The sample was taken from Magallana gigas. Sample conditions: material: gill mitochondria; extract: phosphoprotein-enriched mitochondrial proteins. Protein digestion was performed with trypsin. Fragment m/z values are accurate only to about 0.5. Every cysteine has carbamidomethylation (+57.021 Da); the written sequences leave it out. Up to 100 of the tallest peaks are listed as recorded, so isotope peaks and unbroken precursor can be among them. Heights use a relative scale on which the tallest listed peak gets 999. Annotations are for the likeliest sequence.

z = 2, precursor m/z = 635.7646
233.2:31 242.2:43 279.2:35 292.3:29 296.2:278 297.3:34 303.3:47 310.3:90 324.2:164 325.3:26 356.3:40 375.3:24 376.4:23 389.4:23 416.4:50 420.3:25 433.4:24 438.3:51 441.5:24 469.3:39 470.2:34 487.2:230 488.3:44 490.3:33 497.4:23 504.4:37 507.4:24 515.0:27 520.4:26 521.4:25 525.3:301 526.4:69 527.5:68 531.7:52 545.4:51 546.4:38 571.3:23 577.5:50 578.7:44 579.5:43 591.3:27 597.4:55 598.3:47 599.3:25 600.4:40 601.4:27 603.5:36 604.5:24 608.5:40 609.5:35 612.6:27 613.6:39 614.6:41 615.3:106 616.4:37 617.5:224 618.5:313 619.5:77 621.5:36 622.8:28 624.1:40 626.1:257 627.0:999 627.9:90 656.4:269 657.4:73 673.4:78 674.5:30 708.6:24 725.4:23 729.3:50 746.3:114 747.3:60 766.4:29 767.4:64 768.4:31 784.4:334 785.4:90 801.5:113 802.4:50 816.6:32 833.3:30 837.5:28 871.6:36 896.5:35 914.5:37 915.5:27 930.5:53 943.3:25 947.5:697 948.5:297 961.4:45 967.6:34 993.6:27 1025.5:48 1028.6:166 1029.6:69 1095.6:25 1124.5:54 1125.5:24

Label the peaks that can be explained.
292.3 y2-H2O, 296.2 a2, 310.3 y2, 324.2 b2, 420.3 y3-H2O, 438.3 y3, 487.2 b3, 488.3 b3+i, 507.4 y4-H2O, 525.3 y4, 526.4 y4+i, 597.4 b4-H2O, 615.3 b4, 616.4 b4+i, 627.0 parent-H2O^2, 656.4 y5, 657.4 y5+i, 729.3 b5-NH3, 746.3 b5, 747.3 b5+i, 766.4 y6-H2O, 767.4 y6-NH3, 768.4 y6-NH3+i, 784.4 y6, 785.4 y6+i, 833.3 b6, 947.5 y7, 948.5 y7+i, 961.4 b7, 1124.5 b8, 1125.5 b8+i

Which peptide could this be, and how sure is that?
CYYQMSQYK, 0.99

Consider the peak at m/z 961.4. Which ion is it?
At m/z 961.4 the ion is b7, which denotes the first 7 residues (CYYQMSQ), charge 1+.

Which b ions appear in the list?
b2, b3, b4, b5, b6, b7 and b8.

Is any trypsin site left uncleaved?
No.